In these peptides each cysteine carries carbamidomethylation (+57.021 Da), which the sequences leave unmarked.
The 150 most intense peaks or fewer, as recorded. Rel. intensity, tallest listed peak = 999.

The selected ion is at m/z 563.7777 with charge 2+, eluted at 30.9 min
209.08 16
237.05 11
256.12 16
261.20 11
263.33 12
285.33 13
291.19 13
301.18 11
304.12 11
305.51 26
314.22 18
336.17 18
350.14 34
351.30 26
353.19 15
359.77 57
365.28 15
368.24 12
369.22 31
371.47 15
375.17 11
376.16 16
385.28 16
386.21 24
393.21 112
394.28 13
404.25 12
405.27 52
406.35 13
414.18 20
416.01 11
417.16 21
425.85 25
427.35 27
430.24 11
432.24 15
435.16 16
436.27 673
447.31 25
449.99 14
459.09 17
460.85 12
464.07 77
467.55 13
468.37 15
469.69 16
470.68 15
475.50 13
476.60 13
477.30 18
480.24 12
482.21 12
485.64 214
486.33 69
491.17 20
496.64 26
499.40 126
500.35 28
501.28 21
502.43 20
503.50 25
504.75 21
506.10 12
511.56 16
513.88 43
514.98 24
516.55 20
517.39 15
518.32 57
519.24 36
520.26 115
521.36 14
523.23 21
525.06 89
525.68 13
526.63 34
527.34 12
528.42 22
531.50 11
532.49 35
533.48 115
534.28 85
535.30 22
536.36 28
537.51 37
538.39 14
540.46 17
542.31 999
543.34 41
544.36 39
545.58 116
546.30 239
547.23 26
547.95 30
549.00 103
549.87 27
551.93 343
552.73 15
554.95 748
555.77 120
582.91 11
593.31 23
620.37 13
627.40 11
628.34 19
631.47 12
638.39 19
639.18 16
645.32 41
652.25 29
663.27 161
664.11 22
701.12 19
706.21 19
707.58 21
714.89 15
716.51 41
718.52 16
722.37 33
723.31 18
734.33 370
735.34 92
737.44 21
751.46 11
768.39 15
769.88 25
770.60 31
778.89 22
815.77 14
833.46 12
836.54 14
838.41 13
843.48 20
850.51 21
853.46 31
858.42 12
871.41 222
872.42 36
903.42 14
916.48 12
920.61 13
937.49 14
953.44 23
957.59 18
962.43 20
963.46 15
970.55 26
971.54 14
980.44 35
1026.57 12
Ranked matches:
1. (carb)-LVHAEENGSK - good
Mods: carbamylation on the N-terminus; Calculated mass: 1125.5415 Da; Error: -0.5 ppm; Explained intensity: 40%; Backbone bonds with an ion: 7 of 9; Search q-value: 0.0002; Neutral mass: 1125.541 Da; Order taken from the database: N7-S9
Interpreted peaks: 405.27 y4; 534.28 y5; 663.27 y6; 734.33 y7; 871.41 y8; 970.55 y9; 485.64 y9²⁺; 393.21 b3; 593.31 b5; 722.37 b6; 980.44 b9; 645.32 y6-H2O; 853.46 y8-H2O; 953.44 y9-NH3; 962.43 b9-H2O; 436.27 y8²⁺ or a4; 554.95 p-H2O²⁺; 394.28 b3 M+1; 406.35 y4 M+1; 535.30 y5 M+1; 664.11 y6 M+1; 723.31 b6 M+1; 735.34 y7 M+1; 872.42 y8 M+1; 971.54 y9 M+1

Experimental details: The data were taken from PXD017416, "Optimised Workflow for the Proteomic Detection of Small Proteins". In terms of species, the sample is from Bacillus subtilis subsp. subtilis str. 168. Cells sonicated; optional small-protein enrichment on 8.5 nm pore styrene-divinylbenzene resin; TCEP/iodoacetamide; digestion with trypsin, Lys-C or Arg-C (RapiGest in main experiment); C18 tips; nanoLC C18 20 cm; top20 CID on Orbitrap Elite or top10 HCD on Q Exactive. Sample conditions: strain: 168 trp+; material: cells; extract: Lys-C digest; method: LTQ Orbitrap Elite, CID. Cleavage enzyme: trypsin. The method of fragmentation was CID. Fragment masses are of low resolution, good to about 0.5 m/z.